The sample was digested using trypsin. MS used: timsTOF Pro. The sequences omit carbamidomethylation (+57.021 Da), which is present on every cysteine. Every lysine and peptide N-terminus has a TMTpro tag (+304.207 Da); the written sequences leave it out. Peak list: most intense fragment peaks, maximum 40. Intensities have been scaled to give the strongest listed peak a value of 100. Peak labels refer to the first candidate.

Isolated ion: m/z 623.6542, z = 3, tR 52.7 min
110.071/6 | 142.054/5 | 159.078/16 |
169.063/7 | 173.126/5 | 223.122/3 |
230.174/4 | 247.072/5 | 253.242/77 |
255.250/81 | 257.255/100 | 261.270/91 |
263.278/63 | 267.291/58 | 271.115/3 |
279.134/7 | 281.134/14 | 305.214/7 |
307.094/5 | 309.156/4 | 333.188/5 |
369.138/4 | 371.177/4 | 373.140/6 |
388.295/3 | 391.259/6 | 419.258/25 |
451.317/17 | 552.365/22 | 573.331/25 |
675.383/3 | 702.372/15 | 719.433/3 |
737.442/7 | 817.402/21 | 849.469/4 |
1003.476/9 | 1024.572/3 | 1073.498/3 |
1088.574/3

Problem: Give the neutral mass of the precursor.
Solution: The calculation (m/z − 1.00728) × 3 returns 1867.941 Da.

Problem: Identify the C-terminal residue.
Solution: It is lysine (K).

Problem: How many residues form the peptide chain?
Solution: Residues: 13.

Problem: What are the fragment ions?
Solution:
y1	451.317
y2	552.365
y4	737.442
b2	419.258
b4	573.331
b5	702.372
b6	817.402
b8	1003.476
y4-H2O	719.433
y5-NH3	849.469
a2	391.259
cleaved tag	305.214

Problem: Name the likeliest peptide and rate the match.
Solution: GGPGEDADEGQTK 99%

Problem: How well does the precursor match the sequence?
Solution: Using the theoretical m/z of 623.6542, one obtains an error of -0.1 ppm.

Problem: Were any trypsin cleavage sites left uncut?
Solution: Zero missed sites.

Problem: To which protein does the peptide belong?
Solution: Cell growth-regulating nucleolar protein (Lyar, G3GWE6), residues 255 to 267.

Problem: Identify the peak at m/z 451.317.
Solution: Peak m/z 451.317 -> y1: the last residue (K), charge 1+.